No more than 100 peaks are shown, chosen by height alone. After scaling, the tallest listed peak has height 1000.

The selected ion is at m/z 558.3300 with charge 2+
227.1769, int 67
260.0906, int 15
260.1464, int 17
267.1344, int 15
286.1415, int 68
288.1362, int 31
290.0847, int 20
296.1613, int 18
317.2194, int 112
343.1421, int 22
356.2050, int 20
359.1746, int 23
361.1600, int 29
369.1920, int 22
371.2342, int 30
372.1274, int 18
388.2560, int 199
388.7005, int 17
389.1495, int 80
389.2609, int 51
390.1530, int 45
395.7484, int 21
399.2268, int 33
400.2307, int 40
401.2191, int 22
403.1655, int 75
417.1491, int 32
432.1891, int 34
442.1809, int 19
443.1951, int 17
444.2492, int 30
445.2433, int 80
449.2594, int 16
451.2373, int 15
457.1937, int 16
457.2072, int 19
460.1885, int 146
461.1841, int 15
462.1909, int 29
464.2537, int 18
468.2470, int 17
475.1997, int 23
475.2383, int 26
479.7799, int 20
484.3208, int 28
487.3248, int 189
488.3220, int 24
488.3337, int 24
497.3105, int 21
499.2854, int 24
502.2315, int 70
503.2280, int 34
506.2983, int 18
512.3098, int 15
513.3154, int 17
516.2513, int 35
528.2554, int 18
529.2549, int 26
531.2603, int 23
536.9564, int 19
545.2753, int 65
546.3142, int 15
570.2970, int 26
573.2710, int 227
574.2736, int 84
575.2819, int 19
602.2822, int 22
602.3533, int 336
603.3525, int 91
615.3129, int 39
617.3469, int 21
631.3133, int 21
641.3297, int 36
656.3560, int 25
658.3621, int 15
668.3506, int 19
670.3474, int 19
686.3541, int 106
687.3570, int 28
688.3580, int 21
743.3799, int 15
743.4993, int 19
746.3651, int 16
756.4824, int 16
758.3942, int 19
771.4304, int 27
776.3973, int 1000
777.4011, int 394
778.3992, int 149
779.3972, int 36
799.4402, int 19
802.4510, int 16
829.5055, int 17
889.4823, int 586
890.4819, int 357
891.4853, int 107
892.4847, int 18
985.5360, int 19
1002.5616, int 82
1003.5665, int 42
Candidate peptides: {"LLIC[Propionamide]DVALGK": 0.99}
Calculated monoisotopic mass: 1114.6420 Da; Mass error: +3.1 ppm; Share of listed intensity explained: 71%; Cleavages seen: 7 of 9; Taxon: Homo sapiens; Peptide ends: one end was not made by the enzyme; Order taken from the database: L8-K10
Matched peaks: 227.18 = b(2), 286.14 = int. DVA, 288.14 = int. IC[Propionamide], 317.22 = y(3), 371.23 = y(4)-NH3, 388.26 = y(4), 388.70 = y(7) 2+, 389.15 = int. C[Propionamide]DV, 389.26 = y(4) M+1, 390.15 = int. C[Propionamide]DV M+1, 399.23 = int. DVAL, 401.22 = int. LIC[Propionamide], 403.17 = int. IC[Propionamide]D, 445.24 = y(8) 2+, 460.19 = int. C[Propionamide]DVA, 487.32 = y(5), 502.23 = int. IC[Propionamide]DV, 516.25 = int. LIC[Propionamide]D, 602.35 = y(6), 603.35 = y(6) M+1, 758.39 = y(7)-H2O, 776.40 = y(7), 777.40 = y(7) M+1, 778.40 = y(7) M+2, 779.40 = y(7) M+3, 799.44 = b(7), 889.48 = y(8), 890.48 = y(8) M+1, 891.49 = y(8) M+2, 892.48 = y(8) M+3, 985.54 = y(9)-NH3, 1002.56 = y(9), 1003.57 = y(9) M+1

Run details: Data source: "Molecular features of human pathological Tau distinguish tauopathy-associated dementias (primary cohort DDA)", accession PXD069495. The sample was prepared from Homo sapiens. Cortex homogenised, sarkosyl-insoluble fraction isolated by ultracentrifugation, FASP trypsin digestion with acrylamide alkylation, C18 desalting; nanoElute C18 90 min gradient on timsTOF Pro in DDA-PASEF mode. Experimental condition: material: cerebral cortex; clinical group: chronic traumatic encephalopathy; extract: sarkosyl-insoluble fraction. For digestion, trypsin was used. MS used: timsTOF Pro.